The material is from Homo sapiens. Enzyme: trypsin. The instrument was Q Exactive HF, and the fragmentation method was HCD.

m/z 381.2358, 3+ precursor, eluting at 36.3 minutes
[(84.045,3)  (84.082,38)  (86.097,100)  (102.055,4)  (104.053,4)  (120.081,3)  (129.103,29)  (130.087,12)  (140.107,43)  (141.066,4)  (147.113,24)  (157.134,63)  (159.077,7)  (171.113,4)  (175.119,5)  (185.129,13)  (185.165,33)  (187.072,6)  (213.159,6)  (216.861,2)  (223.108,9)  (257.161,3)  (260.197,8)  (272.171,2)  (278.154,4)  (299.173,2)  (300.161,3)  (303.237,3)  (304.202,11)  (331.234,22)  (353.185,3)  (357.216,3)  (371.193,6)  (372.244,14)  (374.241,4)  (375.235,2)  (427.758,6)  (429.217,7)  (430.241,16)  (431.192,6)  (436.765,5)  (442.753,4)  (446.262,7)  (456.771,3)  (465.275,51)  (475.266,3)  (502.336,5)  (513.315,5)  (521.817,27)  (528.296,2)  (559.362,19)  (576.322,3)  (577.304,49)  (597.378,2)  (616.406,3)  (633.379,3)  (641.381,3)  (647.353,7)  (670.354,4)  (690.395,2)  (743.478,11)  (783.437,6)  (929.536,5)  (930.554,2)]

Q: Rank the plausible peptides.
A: VLGEK[+56.0262]GKNIK
Confidence: strong

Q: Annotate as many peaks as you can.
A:
86.097,immonium L/I
465.275,y8²⁺
84.082,immonium K-NH3
185.165,a2
129.103,y1-H2O
521.817,y9²⁺
147.113,y1
559.362,y5
372.244,y6²⁺
130.087,y1-NH3
743.478,y6
260.197,y2
159.077,int(GE-CO)
427.758,y7-H2O²⁺
187.072,int(GE)
213.159,b2
371.193,int(GEK[+56.0262])
436.765,y7²⁺
929.536,y8
502.336,y4
171.113,int(LG)
102.055,immonium E
374.241,y3
353.185,int(GEK[+56.0262]-H2O)
357.216,y3-NH3
84.045,immonium E-H2O
375.235,precursor-H2O³⁺

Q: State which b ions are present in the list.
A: b2.

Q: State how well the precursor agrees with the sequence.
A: m/z (calc) = 381.2362; error = -1.0 ppm.

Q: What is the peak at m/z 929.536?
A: m/z 929.536 = y8; the last 8 residues (GEKGKNIK), charge 1+.

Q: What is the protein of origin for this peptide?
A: Pyruvate kinase PKM (PKM, P14618), residues 257 to 266.